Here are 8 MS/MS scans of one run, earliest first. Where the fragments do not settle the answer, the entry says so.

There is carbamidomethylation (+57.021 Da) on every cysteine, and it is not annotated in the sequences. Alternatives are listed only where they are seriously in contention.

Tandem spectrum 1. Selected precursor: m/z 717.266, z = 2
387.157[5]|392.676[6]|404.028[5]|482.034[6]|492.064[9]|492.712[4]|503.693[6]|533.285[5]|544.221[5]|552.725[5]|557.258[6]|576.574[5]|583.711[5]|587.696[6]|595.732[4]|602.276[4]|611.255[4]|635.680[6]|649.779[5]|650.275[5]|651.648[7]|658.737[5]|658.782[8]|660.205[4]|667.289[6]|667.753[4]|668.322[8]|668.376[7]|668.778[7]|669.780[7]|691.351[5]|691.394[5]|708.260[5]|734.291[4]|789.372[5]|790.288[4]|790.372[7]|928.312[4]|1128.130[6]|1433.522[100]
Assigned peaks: 734.291 is b_7, 602.276 is y_6-H3PO4, 708.260 is precursor-H2O^2+, 1433.522 is precursor
Possible sequences:
1. KSDGACDS[Phospho]PSSDK (confidence 30%)
2. KSDGACDSPSS[Phospho]DK (confidence 10%)
3. KSDGACDSPS[Phospho]SDK (confidence 10%)

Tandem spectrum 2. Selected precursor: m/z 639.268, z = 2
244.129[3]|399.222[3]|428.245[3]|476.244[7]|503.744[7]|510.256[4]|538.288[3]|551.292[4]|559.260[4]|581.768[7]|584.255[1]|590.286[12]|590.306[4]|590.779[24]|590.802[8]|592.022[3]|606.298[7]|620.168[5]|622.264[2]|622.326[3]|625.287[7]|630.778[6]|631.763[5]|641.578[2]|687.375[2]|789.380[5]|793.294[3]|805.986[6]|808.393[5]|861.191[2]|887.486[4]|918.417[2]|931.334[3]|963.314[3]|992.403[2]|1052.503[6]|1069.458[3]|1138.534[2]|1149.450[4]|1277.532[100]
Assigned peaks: 510.256 is y_4, 625.287 is y_5 +D, 1149.450 is y_9, 244.129 is b_2 +KD, 931.334 is b_7, 590.286 is precursor-H3PO4^2+, 1277.532 is precursor
Possible sequences:
1. KDELS[Phospho]DYAEK (confidence 90%)

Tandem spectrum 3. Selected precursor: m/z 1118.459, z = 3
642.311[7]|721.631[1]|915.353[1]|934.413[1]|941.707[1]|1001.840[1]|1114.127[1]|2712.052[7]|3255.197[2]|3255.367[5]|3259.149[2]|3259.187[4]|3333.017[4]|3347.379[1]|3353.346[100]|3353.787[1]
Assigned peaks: 642.311 is y_6, 934.413 is y_8 +YE, 2712.052 is b_24, 3353.346 is precursor
Possible sequences:
1. ITETGAVKPTGECS[Phospho]GEQS[Phospho]PDTNYEPPGEDK (confidence 10%)
2. IT[Phospho]ETGAVKPTGECSGEQS[Phospho]PDTNYEPPGEDK (confidence 10%)
3. ITET[Phospho]GAVKPTGECSGEQS[Phospho]PDTNYEPPGEDK (confidence 10%)
4. ITETGAVKPTGECSGEQS[Phospho]PDT[Phospho]NYEPPGEDK (confidence 10%)

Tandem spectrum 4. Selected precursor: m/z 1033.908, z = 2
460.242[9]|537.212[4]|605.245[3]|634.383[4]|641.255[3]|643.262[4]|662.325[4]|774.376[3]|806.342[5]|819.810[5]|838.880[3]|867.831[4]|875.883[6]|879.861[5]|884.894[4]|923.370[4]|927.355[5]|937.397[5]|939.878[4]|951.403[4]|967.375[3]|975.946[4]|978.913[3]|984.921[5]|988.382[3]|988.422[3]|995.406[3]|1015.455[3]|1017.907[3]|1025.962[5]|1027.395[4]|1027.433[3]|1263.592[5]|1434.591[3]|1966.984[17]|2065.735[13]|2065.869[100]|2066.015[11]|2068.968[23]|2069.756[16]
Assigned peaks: 460.242 is y_4, 641.255 is y_5 +T[Phospho], 927.355 is y_15^2+, 537.212 is b_4, 984.921 is precursor-H3PO4^2+
Possible sequences:
1. VNCYGQEVESMET[Phospho]PESK (confidence 85%)

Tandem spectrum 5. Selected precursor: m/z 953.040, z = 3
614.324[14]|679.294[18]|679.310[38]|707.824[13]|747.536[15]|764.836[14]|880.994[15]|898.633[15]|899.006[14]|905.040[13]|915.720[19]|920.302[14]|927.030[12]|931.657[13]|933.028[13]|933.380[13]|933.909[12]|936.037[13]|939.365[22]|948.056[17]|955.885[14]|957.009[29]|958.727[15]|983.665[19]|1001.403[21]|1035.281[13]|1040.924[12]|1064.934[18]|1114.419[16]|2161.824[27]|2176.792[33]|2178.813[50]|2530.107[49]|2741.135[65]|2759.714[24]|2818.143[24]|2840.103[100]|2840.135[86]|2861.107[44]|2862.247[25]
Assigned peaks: 679.310 is y_5, 707.824 is y_11^2+, 764.836 is y_12^2+ +N, 2178.813 is b_19, 1040.924 is b_19-H3PO4^2+
Possible sequences:
1. DTSENADGQS[Phospho]DENKDDYTIPDEYR (confidence 20%)
2. DTS[Phospho]ENADGQSDENKDDYTIPDEYR (confidence 15%)
3. DTSENADGQSDENKDDYT[Phospho]IPDEYR (confidence 10%)
4. DT[Phospho]SENADGQSDENKDDYTIPDEYR (confidence 10%)

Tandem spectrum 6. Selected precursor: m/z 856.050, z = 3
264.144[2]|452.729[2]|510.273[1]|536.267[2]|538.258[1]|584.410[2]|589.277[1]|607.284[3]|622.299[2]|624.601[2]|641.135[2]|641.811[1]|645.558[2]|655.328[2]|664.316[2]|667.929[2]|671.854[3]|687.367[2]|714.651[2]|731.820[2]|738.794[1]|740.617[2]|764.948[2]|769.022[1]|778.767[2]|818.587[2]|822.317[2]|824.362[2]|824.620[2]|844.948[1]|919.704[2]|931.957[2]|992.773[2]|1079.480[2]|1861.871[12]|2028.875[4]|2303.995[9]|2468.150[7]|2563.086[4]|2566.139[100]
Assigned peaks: 536.267 is y_10^2+, 641.811 is y_13^2+ +GPG, 1861.871 is y_20, 2028.875 is y_21 +S[Phospho], 2303.995 is y_23 +FQ, 538.258 is b_4, 607.284 is b_5-H3PO4, 510.273 is a_4, 2566.139 is precursor
Possible sequences:
1. VYFQS[Phospho]PPGAAGEGPGGADDEGPVRR (confidence 60%)

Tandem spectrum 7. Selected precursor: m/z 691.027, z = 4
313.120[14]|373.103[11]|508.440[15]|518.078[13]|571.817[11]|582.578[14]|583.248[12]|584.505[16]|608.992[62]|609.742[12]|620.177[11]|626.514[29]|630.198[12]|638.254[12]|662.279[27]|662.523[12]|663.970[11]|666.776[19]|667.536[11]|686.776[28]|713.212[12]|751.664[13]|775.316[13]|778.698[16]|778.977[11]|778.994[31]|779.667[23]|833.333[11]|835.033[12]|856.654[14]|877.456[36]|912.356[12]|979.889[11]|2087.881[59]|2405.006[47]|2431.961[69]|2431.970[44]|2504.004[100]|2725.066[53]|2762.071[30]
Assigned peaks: 877.456 is y_8, 582.578 is y_15^3+, 2087.881 is y_18 +GVW, 2431.961 is y_20 +T[Phospho]Y, 686.776 is b_11^2+, 2405.006 is y_21-H3PO4, 713.212 is b_6-H2O
Possible sequences:
1. EEAT[Phospho]YGVWAERDS[Phospho]DDERPSFGGK (confidence 40%)
2. EEATY[Phospho]GVWAERDS[Phospho]DDERPSFGGK (confidence 30%)
3. EEAT[Phospho]Y[Phospho]GVWAERDSDDERPSFGGK (confidence 15%)

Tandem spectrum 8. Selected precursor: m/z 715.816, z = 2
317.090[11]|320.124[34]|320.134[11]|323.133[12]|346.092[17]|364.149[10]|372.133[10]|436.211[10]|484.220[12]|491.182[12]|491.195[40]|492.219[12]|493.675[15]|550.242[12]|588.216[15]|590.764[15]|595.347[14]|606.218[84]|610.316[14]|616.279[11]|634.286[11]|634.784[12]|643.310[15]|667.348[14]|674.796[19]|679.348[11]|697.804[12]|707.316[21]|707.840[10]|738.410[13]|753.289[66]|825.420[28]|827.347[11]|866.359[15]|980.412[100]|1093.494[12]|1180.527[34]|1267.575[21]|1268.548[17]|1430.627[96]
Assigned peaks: 491.195 is y_3 +TY[Phospho]K, 606.218 is y_4 +D, 753.289 is y_5 +F, 866.359 is y_6 +L, 980.412 is y_7 +N, 1093.494 is y_8 +L, 1180.527 is y_9 +S, 590.764 is y_9^2+, 1267.575 is y_10 +S, 634.286 is y_10^2+, 825.420 is b_7, 372.133 is y_2-H2O, 588.216 is y_4-H2O, 320.124 is b_3-H2O, 707.316 is precursor-NH3^2+, 1430.627 is precursor, 364.149 is internal-FDT, 634.784 is y_10^2+ isotope
Possible sequences:
1. YSSLNLFDTY[Phospho]K (confidence 99%)

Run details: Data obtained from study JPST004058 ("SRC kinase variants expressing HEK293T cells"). The sample analysed here came from Homo sapiens. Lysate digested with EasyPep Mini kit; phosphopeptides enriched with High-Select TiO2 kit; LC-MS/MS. Enzymatic digestion was performed using trypsin.